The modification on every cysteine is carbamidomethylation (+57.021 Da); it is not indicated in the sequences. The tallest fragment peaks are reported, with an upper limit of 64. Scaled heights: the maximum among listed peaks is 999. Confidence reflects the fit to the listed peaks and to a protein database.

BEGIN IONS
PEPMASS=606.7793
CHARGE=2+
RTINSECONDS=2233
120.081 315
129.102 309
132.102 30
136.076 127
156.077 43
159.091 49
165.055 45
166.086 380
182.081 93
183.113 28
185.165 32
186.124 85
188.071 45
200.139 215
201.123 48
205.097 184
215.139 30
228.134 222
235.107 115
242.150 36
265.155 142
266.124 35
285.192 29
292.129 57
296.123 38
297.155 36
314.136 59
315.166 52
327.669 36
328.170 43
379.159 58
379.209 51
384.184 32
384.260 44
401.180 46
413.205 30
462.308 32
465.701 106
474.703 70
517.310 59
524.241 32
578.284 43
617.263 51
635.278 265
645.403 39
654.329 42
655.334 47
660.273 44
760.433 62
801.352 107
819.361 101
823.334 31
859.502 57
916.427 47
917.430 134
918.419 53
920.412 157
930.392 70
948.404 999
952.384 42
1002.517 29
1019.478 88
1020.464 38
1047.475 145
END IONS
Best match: ERYGEPSEVF, probability 90%
Calculated mass: 1211.5459 Da | Mass error: -1.5 ppm | Protein match: Paraspeckle component 1 (PSPC1, Q8WXF1) | Location: 103-112 | Species: Homo sapiens | Neutral mass: 1211.544 Da | Residues the ladder does not order: E1-E5, P6-S7
Peak identities:
120.081 → F immonium
136.076 → Y immonium
166.086 → y1
265.155 → y2
296.123 → internal-EPS-H2O
314.136 → internal-EPS
401.180 → b7-H2O²⁺
413.205 → internal-PSEV
465.701 → b8-H2O²⁺
474.703 → b8²⁺
524.241 → b9²⁺
578.284 → y5
617.263 → b5-H2O
635.278 → b5
801.352 → b7-H2O
819.361 → b7
920.412 → a8
930.392 → b8-H2O
948.404 → b8
1019.478 → a9
1047.475 → b9

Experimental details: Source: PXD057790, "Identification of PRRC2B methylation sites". Source organism: Homo sapiens. Sample conditions: strain: HEK 293T; extract: chymotrypsin digest. Peptides were produced with chymotrypsin as the protease. Tandem mass spectra were obtained on Q Exactive by means of HCD fragmentation.